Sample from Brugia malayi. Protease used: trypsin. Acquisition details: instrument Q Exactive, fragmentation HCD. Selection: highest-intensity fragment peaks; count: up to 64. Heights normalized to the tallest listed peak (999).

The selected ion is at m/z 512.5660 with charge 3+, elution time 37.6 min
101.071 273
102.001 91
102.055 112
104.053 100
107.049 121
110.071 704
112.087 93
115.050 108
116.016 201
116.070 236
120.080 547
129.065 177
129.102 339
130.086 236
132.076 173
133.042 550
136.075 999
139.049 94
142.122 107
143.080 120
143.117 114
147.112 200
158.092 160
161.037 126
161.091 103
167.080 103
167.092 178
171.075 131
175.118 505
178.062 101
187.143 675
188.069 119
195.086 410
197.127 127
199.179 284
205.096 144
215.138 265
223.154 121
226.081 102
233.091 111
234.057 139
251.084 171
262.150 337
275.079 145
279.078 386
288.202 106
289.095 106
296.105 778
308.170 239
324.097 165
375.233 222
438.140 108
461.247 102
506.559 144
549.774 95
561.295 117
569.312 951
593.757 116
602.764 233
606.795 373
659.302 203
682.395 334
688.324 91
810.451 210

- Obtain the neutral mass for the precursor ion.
  The calculation (m/z − 1.00728) × 3 returns 1534.676 Da.

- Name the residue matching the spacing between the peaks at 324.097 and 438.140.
  Gap of 114.043 observed, consistent with residue mass 114.043 for asparagine (N).

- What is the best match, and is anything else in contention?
  C[Carbamidomethyl]YNC[Carbamidomethyl]QQIGHISR
Match probability: 99%

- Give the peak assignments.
  175.118 y1, 262.150 y2, 375.233 y3, 569.312 y5, 682.395 y6, 810.451 y7, 549.774 y9 2+, 606.795 y10 2+, 688.324 y11 2+, 324.097 b2, 438.140 b3, 158.092 y1-NH3, 461.247 y8-NH3 2+, 133.042 a1, 296.105 a2, 506.559 parent-H2O 3+, 167.092 int. GH-CO, 195.086 int. GH, 275.079 int. NC[Carbamidomethyl], 289.095 int. C[Carbamidomethyl]Q, 308.170 int. IGH, 101.071 immonium Q, 110.071 immonium H, 112.087 immonium R-NH3, 136.075 immonium Y

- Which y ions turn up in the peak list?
  y1, y2, y3, y5, y6, y7, y9, y10 and y11.

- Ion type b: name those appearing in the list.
  b2 and b3.